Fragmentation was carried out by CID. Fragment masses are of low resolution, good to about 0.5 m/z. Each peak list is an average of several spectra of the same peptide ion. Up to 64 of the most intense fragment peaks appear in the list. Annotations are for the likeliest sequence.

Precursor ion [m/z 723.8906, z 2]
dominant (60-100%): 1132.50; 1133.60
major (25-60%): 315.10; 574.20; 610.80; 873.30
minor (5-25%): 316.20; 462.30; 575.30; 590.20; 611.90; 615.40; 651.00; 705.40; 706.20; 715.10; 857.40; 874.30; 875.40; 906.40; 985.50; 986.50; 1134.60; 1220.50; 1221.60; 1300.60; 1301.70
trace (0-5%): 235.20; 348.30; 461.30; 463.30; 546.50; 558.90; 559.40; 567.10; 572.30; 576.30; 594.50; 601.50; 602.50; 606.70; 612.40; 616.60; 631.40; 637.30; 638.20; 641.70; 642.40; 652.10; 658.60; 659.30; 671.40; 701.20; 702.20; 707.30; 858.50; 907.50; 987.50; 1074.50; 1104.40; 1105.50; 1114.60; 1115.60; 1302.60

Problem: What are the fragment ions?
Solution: 315.10: y3 +PAQ | 462.30: y4 +F | 590.20: y5 +Q | 873.30: y8 +PAD | 1220.50: y11 +PHI | 610.80: y11^2 | 461.30: b4 | 574.20: b5 +I | 671.40: b6 +P | 857.40: b8 +AD | 985.50: b9 +Q | 1132.50: b10 +F | 1300.60: b12 +PA | 651.00: b12^2 | 572.30: y5-18 | 1114.60: b10-18 | 463.30: y4 iso1 | 575.30: b5 iso1 | 858.50: b8 iso1 | 874.30: y8 iso1 | 1133.60: b10 iso1 | 1221.60: y11 iso1 | 1301.70: b12 iso1

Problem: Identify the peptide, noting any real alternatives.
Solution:
  LLPHIPADQFPAQ - firm